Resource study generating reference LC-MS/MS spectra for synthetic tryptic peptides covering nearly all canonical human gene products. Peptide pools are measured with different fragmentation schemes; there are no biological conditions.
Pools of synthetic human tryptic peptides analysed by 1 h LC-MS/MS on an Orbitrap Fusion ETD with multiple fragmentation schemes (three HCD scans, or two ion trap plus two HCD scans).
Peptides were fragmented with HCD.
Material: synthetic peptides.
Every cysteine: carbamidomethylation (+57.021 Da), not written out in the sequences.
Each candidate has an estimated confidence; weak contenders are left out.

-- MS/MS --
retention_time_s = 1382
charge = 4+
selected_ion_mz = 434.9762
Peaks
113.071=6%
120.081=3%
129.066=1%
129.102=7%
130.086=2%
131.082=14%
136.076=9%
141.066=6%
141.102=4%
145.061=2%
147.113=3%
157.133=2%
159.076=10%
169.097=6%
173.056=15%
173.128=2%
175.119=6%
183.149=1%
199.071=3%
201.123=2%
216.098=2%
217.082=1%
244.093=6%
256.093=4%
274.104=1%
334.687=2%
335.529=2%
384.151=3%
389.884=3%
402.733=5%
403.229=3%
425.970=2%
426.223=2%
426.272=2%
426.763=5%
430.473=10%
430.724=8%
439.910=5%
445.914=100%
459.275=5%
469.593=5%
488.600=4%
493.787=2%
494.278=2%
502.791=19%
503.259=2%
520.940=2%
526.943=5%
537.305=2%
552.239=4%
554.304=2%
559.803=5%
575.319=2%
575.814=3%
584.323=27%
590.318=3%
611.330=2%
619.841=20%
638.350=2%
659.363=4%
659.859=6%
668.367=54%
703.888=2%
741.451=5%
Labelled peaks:
- 175.119: y1 +R
- 402.733: y6^2
- 459.275: y7^2 +I
- 502.791: y8^2 +S
- 335.529: y8^3
- 584.323: y9^2 +Y
- 389.884: y9^3
- 619.841: y10^2 +A
- 668.367: y11^2 +P
- 445.914: y11^3
- 703.888: y12^2 +A
- 469.593: y12^3
- 488.600: y13^3 +G
- 526.943: y14^3 +D
- 159.076: b2 +GT
- 274.104: b3 +D
- 493.787: y8-H2O^2
- 494.278: y8-NH3^2
- 575.319: y9-H2O^2
- 575.814: y9-NH3^2
- 611.330: y10-NH3^2
- 659.363: y11-H2O^2
- 659.859: y11-NH3^2
- 141.066: b2-H2O
- 256.093: b3-H2O
- 384.151: b5-H2O
- 552.239: b7-H2O
- 131.082: a2
- 430.473: p-H2O^4
- 430.724: p-NH3^4
- 129.066: int(GA)
- 141.102: int(AP-CO)
- 145.061: int(DG-CO)
- 169.097: int(AP)
- 173.056: int(DG)
- 173.128: int(SI-CO)
- 199.071: int(TD-H2O)
- 201.123: int(SI)
- 217.082: int(TD)
- 244.093: int(DGA)
- 136.076: imm(Y)
Best match: GTDGAPAYSIYGRPRR - 99%
Modified residues: none
Residues whose order the peaks leave open: G1-T2, Y11-R15